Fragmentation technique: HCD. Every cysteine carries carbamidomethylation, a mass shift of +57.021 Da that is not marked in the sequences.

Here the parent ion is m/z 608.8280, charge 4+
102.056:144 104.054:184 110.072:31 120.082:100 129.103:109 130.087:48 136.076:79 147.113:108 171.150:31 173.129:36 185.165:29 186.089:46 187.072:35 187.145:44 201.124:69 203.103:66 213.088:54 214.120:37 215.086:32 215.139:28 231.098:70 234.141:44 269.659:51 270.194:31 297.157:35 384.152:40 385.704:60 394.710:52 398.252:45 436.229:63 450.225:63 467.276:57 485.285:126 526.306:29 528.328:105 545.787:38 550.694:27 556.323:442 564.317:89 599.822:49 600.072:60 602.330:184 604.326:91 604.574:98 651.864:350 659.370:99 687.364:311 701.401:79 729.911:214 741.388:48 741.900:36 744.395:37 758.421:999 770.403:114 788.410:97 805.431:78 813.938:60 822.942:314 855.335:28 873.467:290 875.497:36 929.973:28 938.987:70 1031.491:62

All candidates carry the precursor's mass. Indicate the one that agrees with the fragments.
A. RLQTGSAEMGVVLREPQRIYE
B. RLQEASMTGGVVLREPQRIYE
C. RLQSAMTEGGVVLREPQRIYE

Choice C (RLQSAMTEGGVVLREPQRIYE). The matched b and y ions number 11 for A, 10 for B and 18 for C.

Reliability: 99%
Peak annotations: y13^2 at 758.42; b5 at 556.32; y10^2 at 651.86; y14^2 at 822.94; b6 at 687.36; y15^2 at 873.47; y12^2 at 729.91; y9^2 at 602.33; M immonium at 104.05; E immonium at 102.06; b4 at 485.29; b7-18 at 770.40; a5 at 528.33; a6 at 659.37; prec-17^4 at 604.57; b7 at 788.41; prec-18^4 at 604.33; Y immonium at 136.08; y11^2 at 701.40; y6 at 805.43; y16^2 at 938.99; internal TE at 231.10; internal TE-28 at 203.10; b8-18^2 at 450.23; b10 at 1031.49; y14-18^2 at 813.94; b7-18^2 at 385.70; b4-18 at 467.28; internal TE-18 at 213.09; b7^2 at 394.71; b5-18^2 at 269.66; b3 at 398.25; b4-18^2 at 234.14; y8^2 at 545.79; internal GGV at 214.12; internal EG at 187.07; b2 at 270.19; y16-18^2 at 929.97